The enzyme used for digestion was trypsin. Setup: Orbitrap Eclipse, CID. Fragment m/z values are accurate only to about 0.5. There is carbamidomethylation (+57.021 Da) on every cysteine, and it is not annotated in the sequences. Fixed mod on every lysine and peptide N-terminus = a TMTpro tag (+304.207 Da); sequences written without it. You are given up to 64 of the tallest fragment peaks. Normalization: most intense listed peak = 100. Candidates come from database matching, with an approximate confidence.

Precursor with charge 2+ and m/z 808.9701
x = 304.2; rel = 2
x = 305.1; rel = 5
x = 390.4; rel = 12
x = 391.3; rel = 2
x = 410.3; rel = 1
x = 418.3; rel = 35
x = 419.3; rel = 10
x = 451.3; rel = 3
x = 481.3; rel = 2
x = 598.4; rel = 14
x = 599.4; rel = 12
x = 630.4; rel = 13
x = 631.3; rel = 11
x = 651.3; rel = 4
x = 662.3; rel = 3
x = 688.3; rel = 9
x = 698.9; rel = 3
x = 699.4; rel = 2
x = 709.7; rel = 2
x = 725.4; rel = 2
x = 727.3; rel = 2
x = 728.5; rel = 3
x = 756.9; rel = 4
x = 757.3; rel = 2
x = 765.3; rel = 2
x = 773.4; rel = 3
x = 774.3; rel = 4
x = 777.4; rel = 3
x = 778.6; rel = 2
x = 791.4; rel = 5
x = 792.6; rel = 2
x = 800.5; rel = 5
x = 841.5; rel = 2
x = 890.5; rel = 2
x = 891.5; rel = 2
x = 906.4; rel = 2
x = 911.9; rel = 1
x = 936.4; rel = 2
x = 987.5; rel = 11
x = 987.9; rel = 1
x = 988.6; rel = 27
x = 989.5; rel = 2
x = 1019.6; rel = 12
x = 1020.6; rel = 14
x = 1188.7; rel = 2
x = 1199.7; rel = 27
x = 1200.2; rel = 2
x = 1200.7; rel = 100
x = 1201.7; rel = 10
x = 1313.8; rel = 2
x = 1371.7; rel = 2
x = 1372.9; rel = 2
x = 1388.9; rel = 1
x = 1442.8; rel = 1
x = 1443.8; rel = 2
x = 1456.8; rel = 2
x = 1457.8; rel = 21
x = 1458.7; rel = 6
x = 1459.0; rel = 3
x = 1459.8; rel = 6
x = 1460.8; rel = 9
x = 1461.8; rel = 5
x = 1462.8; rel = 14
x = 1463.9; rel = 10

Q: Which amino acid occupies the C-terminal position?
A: Arginine (R)

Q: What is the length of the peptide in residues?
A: 12 residues in total.

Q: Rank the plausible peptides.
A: LPDFLEPALAAR 0.99

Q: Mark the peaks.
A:
598.4  y6
987.5  y9
1199.7  y11
418.3  b1
630.4  b3
777.4  b4
1019.6  b6
390.4  a1
419.3  b1 isotope

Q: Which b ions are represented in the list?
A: b1, b3, b4 and b6.

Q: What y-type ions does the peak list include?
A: y6, y9 and y11.